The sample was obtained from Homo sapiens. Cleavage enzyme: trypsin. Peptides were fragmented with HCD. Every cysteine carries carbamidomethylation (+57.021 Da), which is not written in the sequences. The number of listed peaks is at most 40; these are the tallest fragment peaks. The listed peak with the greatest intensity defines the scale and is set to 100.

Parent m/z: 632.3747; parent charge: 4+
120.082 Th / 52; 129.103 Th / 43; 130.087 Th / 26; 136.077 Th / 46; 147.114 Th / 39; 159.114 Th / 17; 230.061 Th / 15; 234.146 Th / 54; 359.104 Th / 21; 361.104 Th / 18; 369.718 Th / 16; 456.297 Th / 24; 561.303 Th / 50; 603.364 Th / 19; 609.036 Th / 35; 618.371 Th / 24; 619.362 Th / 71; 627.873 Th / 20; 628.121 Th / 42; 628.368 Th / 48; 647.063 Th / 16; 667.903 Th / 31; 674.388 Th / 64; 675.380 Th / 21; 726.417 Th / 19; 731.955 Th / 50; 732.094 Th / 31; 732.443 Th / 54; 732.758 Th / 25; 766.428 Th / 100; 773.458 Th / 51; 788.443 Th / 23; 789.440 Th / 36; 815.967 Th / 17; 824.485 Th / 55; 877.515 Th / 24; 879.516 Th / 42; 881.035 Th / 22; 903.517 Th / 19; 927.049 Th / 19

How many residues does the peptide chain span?
Peptide length = 21 residues.

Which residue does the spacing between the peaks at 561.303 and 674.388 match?
For a gap of 113.085, the match is leucine or isoleucine (L/I), with residue mass 113.084.

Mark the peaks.
m/z 147.114: y1
m/z 234.146: y2
m/z 561.303: y5
m/z 674.388: y6
m/z 773.458: y7
m/z 824.485: y14^2
m/z 881.035: y15^2
m/z 456.297: b4
m/z 619.362: b5
m/z 766.428: b6
m/z 879.516: b7
m/z 618.371: b10^2
m/z 667.903: b11^2
m/z 731.955: b12^2
m/z 877.515: b14^2
m/z 927.049: b15^2
m/z 732.094: b18^3
m/z 129.103: y1-H2O
m/z 130.087: y1-NH3
m/z 815.967: y14-NH3^2
m/z 627.873: prec-H2O^4
m/z 628.121: prec-NH3^4
m/z 120.082: immonium F
m/z 136.077: immonium Y
m/z 628.368: prec-NH3^4+i

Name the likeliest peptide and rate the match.
SRIVYFILSRVKYQVINNVSK
Match confidence: 99%
Not ruled out: none

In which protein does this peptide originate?
Anoctamin-6 (ANO6, Q4KMQ2), residues 209 to 229.

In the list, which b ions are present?
b4, b5, b6, b7, b10, b11, b12, b14, b15 and b18.

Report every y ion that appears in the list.
y1, y2, y5, y6, y7, y14 and y15.

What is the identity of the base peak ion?
m/z 766.428 is identified as b6, representing the first 6 residues (SRIVYF), charge 1+.